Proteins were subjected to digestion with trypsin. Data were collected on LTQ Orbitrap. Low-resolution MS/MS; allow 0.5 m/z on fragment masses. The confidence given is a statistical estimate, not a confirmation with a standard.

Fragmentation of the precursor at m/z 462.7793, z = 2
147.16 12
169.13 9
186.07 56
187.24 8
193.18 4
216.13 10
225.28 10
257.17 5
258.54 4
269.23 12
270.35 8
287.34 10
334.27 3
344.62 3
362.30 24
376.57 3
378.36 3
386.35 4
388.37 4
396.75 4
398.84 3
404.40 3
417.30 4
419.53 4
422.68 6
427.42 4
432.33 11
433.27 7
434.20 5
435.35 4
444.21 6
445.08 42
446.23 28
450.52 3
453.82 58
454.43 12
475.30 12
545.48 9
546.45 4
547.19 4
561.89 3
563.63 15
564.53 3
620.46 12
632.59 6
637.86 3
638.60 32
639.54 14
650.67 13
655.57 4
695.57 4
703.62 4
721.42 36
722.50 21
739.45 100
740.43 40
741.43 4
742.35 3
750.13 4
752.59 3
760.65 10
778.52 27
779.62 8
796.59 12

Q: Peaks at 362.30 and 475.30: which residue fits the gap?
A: The residue matching the gap of 113.00 is leucine or isoleucine (L/I), residue mass 113.08.

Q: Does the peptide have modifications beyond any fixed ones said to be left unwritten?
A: Modifications to report: none.

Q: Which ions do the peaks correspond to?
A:
147.16 → y1
362.30 → y3
475.30 → y4
638.60 → y5
739.45 → y6
186.07 → b2
287.34 → b3
563.63 → b5
778.52 → b7
257.17 → y2-H2O
620.46 → y5-H2O
169.13 → b2-NH3
269.23 → b3-H2O
432.33 → b4-H2O
545.48 → b5-H2O
453.82 → prec-H2O++
564.53 → b5 13C
639.54 → y5 13C
740.43 → y6 13C
779.62 → b7 13C

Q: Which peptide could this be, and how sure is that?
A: GKTYISKK 99%

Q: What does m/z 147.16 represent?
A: At m/z 147.16 the ion is y1, which denotes the last residue (K), charge 1+.

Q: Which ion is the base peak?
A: At m/z 739.45: y6, corresponding to the last 6 residues (TYISKK), charge 1+.